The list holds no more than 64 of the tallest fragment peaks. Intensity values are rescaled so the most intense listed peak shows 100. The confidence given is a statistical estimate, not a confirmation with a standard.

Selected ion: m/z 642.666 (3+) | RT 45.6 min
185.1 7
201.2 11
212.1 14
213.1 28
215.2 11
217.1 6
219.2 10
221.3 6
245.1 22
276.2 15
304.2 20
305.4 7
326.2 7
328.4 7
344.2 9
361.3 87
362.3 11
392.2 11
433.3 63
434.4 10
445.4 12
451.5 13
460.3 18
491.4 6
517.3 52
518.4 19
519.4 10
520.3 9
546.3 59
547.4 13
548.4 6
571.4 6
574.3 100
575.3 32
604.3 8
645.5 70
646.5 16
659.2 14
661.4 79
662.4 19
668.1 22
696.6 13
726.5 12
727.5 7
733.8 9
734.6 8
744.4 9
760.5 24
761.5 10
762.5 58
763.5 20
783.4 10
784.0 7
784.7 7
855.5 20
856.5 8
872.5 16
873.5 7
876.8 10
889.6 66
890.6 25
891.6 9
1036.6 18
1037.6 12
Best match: (itraq8)-QLVDEFQTSGGVGER [99%]
Modified residues: an iTRAQ 8-plex tag on the N-terminus
Molecular formula: C75[13C]7H132N23[15N]O29
Calculated monoisotopic mass: 1924.9797 Da
Explained intensity: 73%
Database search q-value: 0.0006
Protein: Carnitine O-acetyltransferase (Crat, Q704S8)
Observed mass: 1924.976 Da
Stretches of unproven order: none
Matched peaks: 304.2 -> y2 | 344.2 -> y3-NH3 | 361.3 -> y3 | 362.3 -> y3 isotope | 433.3 -> b1 | 434.4 -> b1 isotope | 460.3 -> y4 | 517.3 -> y5 | 518.4 -> y5 isotope | 546.3 -> b2 | 547.4 -> b2 isotope | 574.3 -> y6 | 575.3 -> y6 isotope | 645.5 -> b3 | 646.5 -> b3 isotope | 661.4 -> y7 | 662.4 -> y7 isotope | 668.1 -> b9-H2O²⁺ | 696.6 -> b10-H2O²⁺ | 744.4 -> y8-H2O | 760.5 -> b4 | 761.5 -> b4 isotope | 762.5 -> y8 | 763.5 -> y8 isotope | 783.4 -> b12²⁺ | 872.5 -> y9-H2O or b5-NH3 | 876.8 -> b14²⁺ | 889.6 -> b5 | 890.6 -> b5 isotope | 1036.6 -> b6

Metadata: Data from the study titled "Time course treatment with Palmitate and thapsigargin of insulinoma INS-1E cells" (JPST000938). Species: Rattus rattus. Sample details: material: INS-1E insulinoma cells; strain: INS-1E. Enzyme: trypsin. The instrument was LTQ Orbitrap Velos, and the fragmentation method was CID. Fragments were measured at unit resolution, so match them within 0.5 m/z.